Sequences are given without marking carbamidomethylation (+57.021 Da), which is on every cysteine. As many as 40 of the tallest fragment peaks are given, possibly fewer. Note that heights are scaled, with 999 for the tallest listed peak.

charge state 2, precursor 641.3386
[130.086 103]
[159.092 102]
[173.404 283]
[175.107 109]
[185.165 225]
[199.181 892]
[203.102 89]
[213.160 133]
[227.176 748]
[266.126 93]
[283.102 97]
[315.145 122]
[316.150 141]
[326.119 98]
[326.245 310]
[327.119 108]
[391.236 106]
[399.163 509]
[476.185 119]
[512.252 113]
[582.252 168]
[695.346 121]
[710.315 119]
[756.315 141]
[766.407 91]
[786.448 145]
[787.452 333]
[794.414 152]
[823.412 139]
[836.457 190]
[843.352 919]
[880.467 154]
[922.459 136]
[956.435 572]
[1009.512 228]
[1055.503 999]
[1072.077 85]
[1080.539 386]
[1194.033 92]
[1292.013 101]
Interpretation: LIVISDEIHQD
Assignment confidence: 99%
Next best: n/a
Modified residues: none
Formula: C56H92N14O20
Precursor error: +1.1 ppm
Explained intensity: 59%
Bonds covered: 6 of 10
Source protein: cysteine-S-conjugate beta-lyase (patB, A0A0D8FX10)
Residues: 196-206
Taxon: Ferrimicrobium acidiphilum
Specificity: one end was not made by the enzyme
Order taken from the database: D6-E7, H9-D11
Matched peaks: 399.163 -> y3, 512.252 -> y4, 756.315 -> y6, 843.352 -> y7, 956.435 -> y8, 1055.503 -> y9, 227.176 -> b2, 326.245 -> b3, 199.181 -> a2, 185.165 -> internal-IV-28, 213.160 -> internal-IV, 266.126 -> internal-HQ, 316.150 -> internal-ISD

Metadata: Sample species: Ferrimicrobium acidiphilum DSM 19497. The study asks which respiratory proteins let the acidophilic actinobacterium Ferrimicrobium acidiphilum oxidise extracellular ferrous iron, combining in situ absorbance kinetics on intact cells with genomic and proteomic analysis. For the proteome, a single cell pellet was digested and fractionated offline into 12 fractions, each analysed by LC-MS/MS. The digestion used trypsin. Fragmentation by HCD; spectra measured on Orbitrap Fusion.